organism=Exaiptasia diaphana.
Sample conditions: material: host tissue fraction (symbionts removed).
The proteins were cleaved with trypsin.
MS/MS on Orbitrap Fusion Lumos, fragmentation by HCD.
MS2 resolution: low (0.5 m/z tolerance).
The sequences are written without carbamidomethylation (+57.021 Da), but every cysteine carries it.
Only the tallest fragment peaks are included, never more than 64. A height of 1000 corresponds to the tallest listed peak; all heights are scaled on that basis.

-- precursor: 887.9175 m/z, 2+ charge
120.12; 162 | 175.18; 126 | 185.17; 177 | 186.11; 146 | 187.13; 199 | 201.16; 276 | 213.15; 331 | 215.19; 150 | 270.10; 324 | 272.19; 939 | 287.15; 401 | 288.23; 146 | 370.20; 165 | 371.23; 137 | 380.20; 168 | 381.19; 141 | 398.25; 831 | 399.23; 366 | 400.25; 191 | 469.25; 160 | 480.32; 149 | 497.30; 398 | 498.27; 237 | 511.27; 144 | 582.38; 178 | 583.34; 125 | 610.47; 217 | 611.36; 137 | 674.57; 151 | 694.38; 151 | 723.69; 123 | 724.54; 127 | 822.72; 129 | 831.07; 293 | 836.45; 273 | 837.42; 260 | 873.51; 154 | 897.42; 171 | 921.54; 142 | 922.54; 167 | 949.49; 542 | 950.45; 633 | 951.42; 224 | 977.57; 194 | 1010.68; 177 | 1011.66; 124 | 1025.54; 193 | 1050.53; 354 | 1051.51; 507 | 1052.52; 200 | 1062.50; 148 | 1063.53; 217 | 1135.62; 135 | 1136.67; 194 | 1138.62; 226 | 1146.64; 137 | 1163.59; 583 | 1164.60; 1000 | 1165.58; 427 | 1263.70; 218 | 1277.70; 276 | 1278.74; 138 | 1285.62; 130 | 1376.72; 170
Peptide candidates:
* ASETTFLQSFFEDPR [highly likely, 90%]
Calculated mass: 1773.8210 Da; Precursor error: -0.3 ppm; Intensity explained: 15%; Bonds covered: 6 of 14; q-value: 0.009; Neutral mass: 1773.820 Da; Order not shown by the fragments: A1-T5, S9-D13
Marked peaks: 272.19 (y2), 270.10 (b3-18), 1138.62 (y9), 1025.54 (y8), 897.42 (y7), 370.20 (y3-17), 120.12 (Imm-F), 1285.62 (y10), 175.18 (y1)